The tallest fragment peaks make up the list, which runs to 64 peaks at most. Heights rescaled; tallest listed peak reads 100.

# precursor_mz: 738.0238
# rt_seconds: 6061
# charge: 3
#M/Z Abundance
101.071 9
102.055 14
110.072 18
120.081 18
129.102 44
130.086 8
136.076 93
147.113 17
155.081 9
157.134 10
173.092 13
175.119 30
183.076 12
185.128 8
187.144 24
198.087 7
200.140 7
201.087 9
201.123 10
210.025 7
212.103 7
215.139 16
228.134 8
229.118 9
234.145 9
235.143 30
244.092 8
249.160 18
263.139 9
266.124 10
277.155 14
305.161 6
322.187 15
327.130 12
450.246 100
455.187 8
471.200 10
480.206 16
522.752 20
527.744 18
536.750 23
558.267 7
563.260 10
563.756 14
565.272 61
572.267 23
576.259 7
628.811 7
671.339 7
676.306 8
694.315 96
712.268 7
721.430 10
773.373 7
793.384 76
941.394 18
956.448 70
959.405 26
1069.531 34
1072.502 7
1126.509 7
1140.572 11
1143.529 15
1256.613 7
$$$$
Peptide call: EAGSQKDENLALYVEN(deam)QFR
Posterior probability: 0.95
PTMs: deamidation on N16
Theoretical neutral mass: 2211.0444 Da
Error: +2.3 ppm
Share of listed intensity explained: 80%
Order not fixed by the main ion series: E1-A2, G3-N9
Peak annotations: 101.071 [imm Q], 102.055 [a1+], 120.081 [imm F], 136.076 [imm Y], 157.134 [internal-LA-CO], 173.092 [a2+], 175.119 [y1+], 183.076 [b2-H2O+], 185.128 [internal-LA], 200.140 [internal-NL-CO], 201.087 [b2+], 201.123 [internal-VE-CO], 228.134 [internal-NL], 229.118 [internal-VE], 235.143 [internal-YV-CO], 244.092 [internal-EN], 249.160 [internal-LY-CO], 263.139 [internal-YV], 277.155 [internal-LY], 305.161 [y2-NH3+], 322.187 [y2+], 327.130 [b4-H2O+], 450.246 [y3+], 455.187 [b5-H2O+], 471.200 [b9-H2O++], 480.206 [b9++], 527.744 [b10-H2O++], 536.750 [b10++], 563.260 [b11-H2O++], 563.756 [b11-NH3++], 565.272 [y4+], 572.267 [b11++], 628.811 [b12++], 676.306 [y5-H2O+], 694.315 [y5+], 793.384 [y6+], 941.394 [b9-H2O+], 956.448 [y7+], 959.405 [b9+], 1069.531 [y8+], 1126.509 [b11-NH3+], 1140.572 [y9+], 1143.529 [b11+], 1256.613 [b12+]

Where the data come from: Origin (species): Homo sapiens. Conditions of this sample: strain: primary erythroid progenitor (CFU-E) cells; material: whole cell lysate; clinical group: healthy donor; treatment: unstimulated, growth factor deprived; method: label-free LC-MS/MS, Q Exactive. Cleavage enzyme: trypsin. Precursor fragmentation: HCD.